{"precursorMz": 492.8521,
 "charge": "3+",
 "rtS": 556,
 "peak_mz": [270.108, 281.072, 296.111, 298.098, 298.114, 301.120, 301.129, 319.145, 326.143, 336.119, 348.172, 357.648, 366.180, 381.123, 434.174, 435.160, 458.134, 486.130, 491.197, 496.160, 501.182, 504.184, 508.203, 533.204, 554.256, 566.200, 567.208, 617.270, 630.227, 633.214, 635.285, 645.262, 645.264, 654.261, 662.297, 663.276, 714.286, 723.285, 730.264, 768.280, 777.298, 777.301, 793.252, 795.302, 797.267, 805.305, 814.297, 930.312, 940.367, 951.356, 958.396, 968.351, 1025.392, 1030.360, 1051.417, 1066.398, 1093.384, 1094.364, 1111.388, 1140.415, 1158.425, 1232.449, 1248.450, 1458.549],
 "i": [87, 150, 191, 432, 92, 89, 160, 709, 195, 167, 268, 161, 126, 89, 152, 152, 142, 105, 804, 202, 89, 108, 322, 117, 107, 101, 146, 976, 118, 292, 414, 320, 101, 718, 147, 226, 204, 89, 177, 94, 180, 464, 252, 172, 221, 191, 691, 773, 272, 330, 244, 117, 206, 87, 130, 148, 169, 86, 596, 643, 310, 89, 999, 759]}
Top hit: EVHC[Carbamidomethyl]HC[Carbamidomethyl]YGDYH
Conf.: 0.99
Modifications: carbamidomethylation on C4 and carbamidomethylation on C6
Elemental formula: C62H81N19O20S2
Error: -0.1 ppm
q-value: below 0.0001
Measured neutral mass: 1475.534 Da
Order taken from the database: E1-V2, Y10-H11
Labelled peaks:
319.145  y_2
348.172  b_3-H2O
366.180  b_3
434.174  y_3
435.160  internal HC[Carbamidomethyl]H
458.134  internal C[Carbamidomethyl]HC[Carbamidomethyl]
491.197  y_4
496.160  internal C[Carbamidomethyl]YGD
508.203  b_4-H2O
635.285  a_5
645.262  b_5-H2O
654.261  y_5
663.276  b_5
805.305  b_6-H2O
814.297  y_6
951.356  y_7
1025.392  b_8-H2O
1093.384  y_8-H2O
1111.388  y_8
1140.415  b_9-H2O
1158.425  b_9
1248.450  y_9

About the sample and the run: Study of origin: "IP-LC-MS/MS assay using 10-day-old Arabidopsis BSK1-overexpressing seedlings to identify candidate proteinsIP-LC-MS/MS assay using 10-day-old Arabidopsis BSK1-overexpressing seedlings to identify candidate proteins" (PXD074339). Sampled organism(s): Arabidopsis thaliana. Sample details: material: seedlings; time: 10 days; extract: anti-GFP immunoprecipitation. Proteins were subjected to digestion with trypsin. The mass spectrometer used was timsTOF Pro, with CID as the fragmentation method.